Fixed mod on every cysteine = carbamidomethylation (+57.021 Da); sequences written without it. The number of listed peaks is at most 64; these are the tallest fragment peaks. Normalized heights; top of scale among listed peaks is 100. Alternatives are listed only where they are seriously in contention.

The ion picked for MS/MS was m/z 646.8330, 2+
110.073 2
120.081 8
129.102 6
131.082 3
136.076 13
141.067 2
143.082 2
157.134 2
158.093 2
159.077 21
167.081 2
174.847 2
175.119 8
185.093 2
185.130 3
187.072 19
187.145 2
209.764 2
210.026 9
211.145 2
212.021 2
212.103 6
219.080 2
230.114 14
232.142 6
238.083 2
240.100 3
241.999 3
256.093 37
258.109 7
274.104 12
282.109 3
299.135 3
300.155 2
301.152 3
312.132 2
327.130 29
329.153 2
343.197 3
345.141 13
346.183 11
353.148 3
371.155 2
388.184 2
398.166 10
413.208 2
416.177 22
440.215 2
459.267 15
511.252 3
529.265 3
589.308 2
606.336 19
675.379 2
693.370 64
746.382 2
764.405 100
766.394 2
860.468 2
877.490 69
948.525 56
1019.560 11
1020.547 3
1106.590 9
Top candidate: DASAALASFINGR - firm, 99%
Mods: none | Elemental formula: C55H89N17O19 | Calculated monoisotopic mass: 1291.6521 Da | Explained intensity: 87% | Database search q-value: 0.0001 | Observed mass: 1291.651 Da
Marked peaks:
- y1 +R, 175.12
- y2 +G, 232.14
- y3 +N, 346.18
- y4 +I, 459.27
- y5 +F, 606.34
- y6 +S, 693.37
- y7 +A, 764.41
- y8 +L, 877.49
- y9 +A, 948.53
- y10 +A, 1019.56
- y11 +S, 1106.59
- b2 +DA, 187.07
- b3 +S, 274.10
- b4 +A, 345.14
- b5 +A, 416.18
- b6 +L, 529.27
- y1-NH3, 158.09
- y3-NH3, 329.15
- y5-NH3, 589.31
- y8-NH3, 860.47
- b3-H2O, 256.09
- b4-H2O, 327.13
- b5-H2O, 398.17
- b6-H2O, 511.25
- a2, 159.08
- a5, 388.18
- int(AA), 143.08
- int(AL-CO), 157.13
- int(AL), 185.13
- int(ASA-H2O), 212.10
- int(ASA), 230.11
- int(ASAA), 301.15
- int(SAAL), 343.20
- imm(F), 120.08

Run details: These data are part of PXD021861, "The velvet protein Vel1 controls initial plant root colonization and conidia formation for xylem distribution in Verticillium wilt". Sample species: Verticillium dahliae JR2. Sample details: strain: JR2; material: mycelium; medium: potato dextrose medium; time: 72 h growth; extract: GFP-Trap affinity pull-down. Peptides were produced with trypsin as the protease. Which instrument? Q Exactive HF. The software merged each recognised isotope cluster into one peak at charge 1.